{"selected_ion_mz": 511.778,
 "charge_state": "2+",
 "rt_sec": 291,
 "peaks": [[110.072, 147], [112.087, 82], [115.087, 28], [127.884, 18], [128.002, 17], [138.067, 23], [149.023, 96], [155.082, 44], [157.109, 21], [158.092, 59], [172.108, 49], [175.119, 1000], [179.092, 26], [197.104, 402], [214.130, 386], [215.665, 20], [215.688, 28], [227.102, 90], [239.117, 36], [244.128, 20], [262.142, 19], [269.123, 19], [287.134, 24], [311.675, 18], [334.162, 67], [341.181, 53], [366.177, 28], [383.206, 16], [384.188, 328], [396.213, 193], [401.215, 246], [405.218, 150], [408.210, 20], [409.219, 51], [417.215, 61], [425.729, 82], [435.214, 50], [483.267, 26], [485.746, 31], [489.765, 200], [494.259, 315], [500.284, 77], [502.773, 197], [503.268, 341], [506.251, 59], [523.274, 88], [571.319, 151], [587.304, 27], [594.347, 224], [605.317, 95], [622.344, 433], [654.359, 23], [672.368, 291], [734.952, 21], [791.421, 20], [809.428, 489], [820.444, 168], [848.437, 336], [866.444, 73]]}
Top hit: GRHTAVPER (prob. 0.99)
Formula: C42H71N17O13
Calculated mass: 1021.5417 Da
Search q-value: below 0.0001
From protein: Ribosome hibernation promoting factor (hpf, Q0RR58)
Residues: 10-18
Species: Frankia alni
Measured neutral mass: 1021.541 Da
Order not shown by the fragments: P7-E8
What each peak is: 110.072 -> imm H; 112.087 -> imm R-NH3; 157.109 -> y1-H2O; 158.092 -> y1-NH3; 175.119 -> y1; 197.104 -> b2-NH3; 214.130 -> b2; 227.102 -> int(PE); 262.142 -> b5 2+; 287.134 -> y2-NH3; 311.675 -> b6 2+; 334.162 -> b3-NH3; 383.206 -> y3-H2O; 384.188 -> y3-NH3; 396.213 -> y7-H2O 2+; 401.215 -> y3; 405.218 -> y7 2+; 409.219 -> int(HTAV); 435.214 -> b4-NH3; 483.267 -> y8 2+; 500.284 -> y4; 502.773 -> precursor-H2O 2+; 503.268 -> precursor-NH3 2+; 506.251 -> b5-NH3; 523.274 -> b5; 571.319 -> y5; 594.347 -> a6; 605.317 -> b6-NH3; 622.344 -> b6; 654.359 -> y6-H2O; 672.368 -> y6; 791.421 -> y7-H2O; 809.428 -> y7; 820.444 -> a8; 848.437 -> b8

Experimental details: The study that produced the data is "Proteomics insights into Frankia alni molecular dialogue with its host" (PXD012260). Species: Frankia alni ACN14a. Proteins were proteolysed with trypsin. Instrument used: Q Exactive.